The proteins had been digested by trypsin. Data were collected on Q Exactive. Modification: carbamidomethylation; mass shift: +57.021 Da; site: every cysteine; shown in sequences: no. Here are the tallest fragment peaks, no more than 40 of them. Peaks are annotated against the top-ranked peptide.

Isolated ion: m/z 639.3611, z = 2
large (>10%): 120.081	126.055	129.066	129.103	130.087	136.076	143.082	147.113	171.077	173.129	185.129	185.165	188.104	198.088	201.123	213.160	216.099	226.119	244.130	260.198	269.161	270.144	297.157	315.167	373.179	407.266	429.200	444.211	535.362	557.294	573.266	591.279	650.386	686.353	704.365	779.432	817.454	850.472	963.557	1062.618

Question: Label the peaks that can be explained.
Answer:
- 147.11: y1 +K
- 260.20: y2 +L
- 407.27: y3 +F
- 535.36: y4 +K
- 650.39: y5 +D
- 779.43: y6 +E
- 850.47: y7 +A
- 963.56: y8 +I
- 1062.62: y9 +V
- 216.10: b2 +NT
- 315.17: b3 +V
- 129.10: y1-H2O
- 130.09: y1-NH3
- 198.09: b2-H2O
- 297.16: b3-H2O
- 188.10: a2
- 173.13: internal-TV-CO
- 185.13: internal-IA
- 185.17: internal-VI-CO
- 201.12: internal-TV
- 213.16: internal-VI
- 244.13: internal-DK
- 429.20: internal-IAED
- 444.21: internal-AEDK
- 120.08: Imm-F

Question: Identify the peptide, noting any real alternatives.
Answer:
- NTVIAEDKFLK: very strong

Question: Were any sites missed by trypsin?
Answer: 1 found, after K8.

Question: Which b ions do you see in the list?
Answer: b2 and b3.

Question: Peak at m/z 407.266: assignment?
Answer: The ion at m/z 407.266 is y3, corresponding to the last 3 residues (FLK), charge 1+.

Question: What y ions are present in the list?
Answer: y1, y2, y3, y4, y5, y6, y7, y8 and y9.